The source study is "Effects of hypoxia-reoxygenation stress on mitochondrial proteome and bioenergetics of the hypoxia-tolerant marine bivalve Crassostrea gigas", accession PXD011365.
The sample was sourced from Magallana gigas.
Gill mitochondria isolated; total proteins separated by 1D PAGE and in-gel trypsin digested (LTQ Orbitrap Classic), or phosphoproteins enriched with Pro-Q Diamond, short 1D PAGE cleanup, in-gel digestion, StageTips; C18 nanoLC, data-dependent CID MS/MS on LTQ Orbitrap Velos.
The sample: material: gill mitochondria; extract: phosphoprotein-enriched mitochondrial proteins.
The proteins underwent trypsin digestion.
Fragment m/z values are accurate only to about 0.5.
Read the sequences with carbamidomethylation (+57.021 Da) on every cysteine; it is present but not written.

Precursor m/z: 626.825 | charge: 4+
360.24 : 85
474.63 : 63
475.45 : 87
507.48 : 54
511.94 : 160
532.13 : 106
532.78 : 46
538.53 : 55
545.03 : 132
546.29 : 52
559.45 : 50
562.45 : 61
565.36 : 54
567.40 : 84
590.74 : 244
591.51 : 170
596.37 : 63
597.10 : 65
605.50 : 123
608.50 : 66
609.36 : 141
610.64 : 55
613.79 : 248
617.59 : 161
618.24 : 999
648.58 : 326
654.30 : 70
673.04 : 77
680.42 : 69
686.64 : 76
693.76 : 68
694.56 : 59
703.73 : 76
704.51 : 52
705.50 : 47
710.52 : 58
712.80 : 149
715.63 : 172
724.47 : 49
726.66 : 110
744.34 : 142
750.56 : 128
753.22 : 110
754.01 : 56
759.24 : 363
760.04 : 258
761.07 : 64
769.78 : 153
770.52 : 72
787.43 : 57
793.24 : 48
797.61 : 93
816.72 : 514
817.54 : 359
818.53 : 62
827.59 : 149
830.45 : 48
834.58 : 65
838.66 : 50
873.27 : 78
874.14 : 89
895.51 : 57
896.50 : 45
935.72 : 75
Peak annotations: y10(2+) = 511.94, y5 = 567.40, y12(2+) = 590.74, b11(2+) = 605.50, y18-18(3+) or b6-17 = 618.24, y13(2+) = 648.58, y6 = 680.42, y14(2+) = 712.80, y21(3+) = 726.66, y16(2+) = 827.59
Putative peptide: QAKPPLSEDDQDGTGATILHLAAR (very strong, 99%)
Mods: none
Theoretical neutral mass: 2503.2667 Da
Backbone bonds with an ion: 8 of 23
Observed mass: 2503.271 Da